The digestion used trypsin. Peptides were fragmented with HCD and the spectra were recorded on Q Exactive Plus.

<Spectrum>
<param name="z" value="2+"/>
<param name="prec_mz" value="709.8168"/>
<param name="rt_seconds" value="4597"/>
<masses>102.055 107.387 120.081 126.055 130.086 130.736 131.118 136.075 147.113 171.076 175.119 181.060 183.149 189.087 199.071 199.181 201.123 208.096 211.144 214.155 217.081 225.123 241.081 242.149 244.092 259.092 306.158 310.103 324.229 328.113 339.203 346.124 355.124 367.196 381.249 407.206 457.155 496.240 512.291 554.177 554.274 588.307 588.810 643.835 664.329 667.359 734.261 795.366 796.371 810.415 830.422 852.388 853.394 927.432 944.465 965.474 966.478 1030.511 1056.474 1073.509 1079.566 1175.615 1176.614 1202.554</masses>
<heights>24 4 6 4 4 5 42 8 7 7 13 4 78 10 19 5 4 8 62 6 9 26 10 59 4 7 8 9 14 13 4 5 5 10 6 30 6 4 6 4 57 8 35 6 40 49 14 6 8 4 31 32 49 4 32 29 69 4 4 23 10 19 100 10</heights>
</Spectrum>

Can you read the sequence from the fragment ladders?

Neutral precursor mass: 1417.619 Da, from m/z 709.8168 at charge 2+.

Stepping through the y ions from the C-terminus, beginning from water plus a proton (19.018):
y1 175.119: +156.101 = R
y2 306.158: +131.039 = M
y3 407.206: +101.048 = T
y4 554.274: +147.068 = F
y5 667.359: +113.085 = L/I
y6 830.422: +163.063 = Y
y7 944.465: +114.043 = N
y8 1073.509: +129.044 = E
y9 1202.554: +129.045 = E
Delta (MH+ - last y): 216.07 = a gap consistent with D + T, or E + S

b ladder as read from the N-terminus, with a proton (1.007) as the base:
b2 217.081: +216.074 = a gap consistent with D + T, or E + S
b3 346.124: +129.043 = E

These steps get as far as [216.074]EENYLFTMR, leaving the gaps open. I and L are not distinguished.

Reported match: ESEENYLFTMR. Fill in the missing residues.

216.074 = ES (calculated 216.075)
Its calculated mass is 1417.618 Da, and the precursor gives 1417.619.

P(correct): 99%
Peaks accounted for:
* 102.055 = a1
* 120.081 = imm(F)
* 136.075 = imm(Y)
* 175.119 = y1
* 189.087 = a2
* 199.071 = b2-H2O
* 217.081 = b2
* 306.158 = y2
* 328.113 = b3-H2O
* 346.124 = b3
* 407.206 = y3
* 457.155 = b4-H2O
* 554.274 = y4
* 667.359 = y5
* 734.261 = b6-H2O
* 830.422 = y6
* 927.432 = y7-NH3
* 944.465 = y7
* 1056.474 = y8-NH3
* 1073.509 = y8
* 1202.554 = y9